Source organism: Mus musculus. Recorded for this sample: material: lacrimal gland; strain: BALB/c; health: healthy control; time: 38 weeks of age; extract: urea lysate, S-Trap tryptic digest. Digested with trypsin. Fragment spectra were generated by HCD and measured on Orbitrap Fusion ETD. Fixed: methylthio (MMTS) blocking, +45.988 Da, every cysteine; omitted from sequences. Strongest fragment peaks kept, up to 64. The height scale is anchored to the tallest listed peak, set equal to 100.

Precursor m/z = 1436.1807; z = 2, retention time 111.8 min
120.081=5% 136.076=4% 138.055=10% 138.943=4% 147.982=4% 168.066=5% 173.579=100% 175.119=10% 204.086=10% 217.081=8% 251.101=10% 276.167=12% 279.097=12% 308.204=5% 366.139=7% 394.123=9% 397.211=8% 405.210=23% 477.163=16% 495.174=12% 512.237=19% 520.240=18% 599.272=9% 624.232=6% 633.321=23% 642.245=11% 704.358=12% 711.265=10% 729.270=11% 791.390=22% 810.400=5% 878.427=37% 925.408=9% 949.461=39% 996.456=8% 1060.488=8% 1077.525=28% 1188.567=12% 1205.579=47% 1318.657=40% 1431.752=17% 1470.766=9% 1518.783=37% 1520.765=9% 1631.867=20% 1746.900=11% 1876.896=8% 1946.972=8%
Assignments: [(120.081, "Imm-F"), (136.076, "Imm-Y"), (175.119, "y_1"), (217.081, "internal-DT"), (251.101, "a_2"), (276.167, "y_2"), (279.097, "b_2"), (394.123, "b_3"), (397.211, "internal-PVAE"), (405.210, "y_3"), (477.163, "b_4-H2O"), (495.174, "b_4"), (512.237, "internal-PVAED"), (520.240, "y_4"), (624.232, "b_5-H2O"), (633.321, "y_5"), (642.245, "b_5"), (704.358, "y_6"), (711.265, "b_6-H2O"), (729.270, "b_6"), (791.390, "y_7"), (878.427, "y_8"), (925.408, "b_8"), (949.461, "y_9"), (1060.488, "y_10-NH3"), (1077.525, "y_10"), (1188.567, "y_11-NH3"), (1205.579, "y_11"), (1318.657, "y_12"), (1431.752, "y_13"), (1518.783, "y_14"), (1631.867, "y_15"), (1746.900, "y_16"), (1946.972, "y_18")]
Sequence: DYDTFSPVAEDISLLQQASSALDETR
Estimated probability: 99%
Competing matches: -
Chemical formula: C123H191N31O48
Calculated mass: 2870.3458 Da
Mass error: +0.4 ppm
Explained intensity: 75%
Bonds covered: 22 of 25
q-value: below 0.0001
Species: Mus musculus